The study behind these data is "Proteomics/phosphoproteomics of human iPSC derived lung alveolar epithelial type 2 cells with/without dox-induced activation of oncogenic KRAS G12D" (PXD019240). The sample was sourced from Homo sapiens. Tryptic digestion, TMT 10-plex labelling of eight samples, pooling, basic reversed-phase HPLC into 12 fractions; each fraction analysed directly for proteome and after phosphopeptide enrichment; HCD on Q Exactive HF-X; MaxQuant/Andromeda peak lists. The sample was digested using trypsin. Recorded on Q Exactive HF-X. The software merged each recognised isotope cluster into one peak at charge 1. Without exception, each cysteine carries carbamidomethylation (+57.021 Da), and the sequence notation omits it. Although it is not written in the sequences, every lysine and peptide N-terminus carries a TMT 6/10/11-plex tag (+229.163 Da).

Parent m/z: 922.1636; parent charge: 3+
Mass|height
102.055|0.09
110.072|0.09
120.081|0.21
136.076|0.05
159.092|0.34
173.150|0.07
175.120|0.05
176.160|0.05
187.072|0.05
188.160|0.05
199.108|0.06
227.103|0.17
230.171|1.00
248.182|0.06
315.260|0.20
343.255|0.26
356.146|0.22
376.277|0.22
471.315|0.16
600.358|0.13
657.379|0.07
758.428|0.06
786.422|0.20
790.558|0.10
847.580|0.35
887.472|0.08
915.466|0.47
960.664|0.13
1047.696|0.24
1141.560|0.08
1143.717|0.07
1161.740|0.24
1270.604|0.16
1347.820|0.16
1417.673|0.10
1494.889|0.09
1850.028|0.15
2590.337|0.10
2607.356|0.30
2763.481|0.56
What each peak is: y1 (376.277), y3 (790.558), y4 (847.580), y5 (960.664), y6 (1047.696), y7 (1161.740), y8 (1347.820), y9 (1494.889), y12 (1850.028), b1 (343.255), b2 (471.315), b3 (600.358), b4 (657.379), b5 (786.422), b6 (915.466), b8 (1141.560), b9 (1270.604), b10 (1417.673), a1 (315.260), a5 (758.428), a6 (887.472), int. EG (187.072), int. EP-28 (199.108), int. EP (227.103), int. EEP (356.146), imm. E (102.055), imm. F (120.081), imm. W (159.092), cleaved tag (230.171)
Shortlist:
* IQEGEEPEEFWNSLGGKK [0.99]
Mods: only the fixed ones; Formula: C116[13C]12H197N26[15N]3O38; Protein: Scinderin (SCIN, Q9Y6U3); Residues: 580-597; Protein's organism: Homo sapiens; Measured neutral mass: 2763.469 Da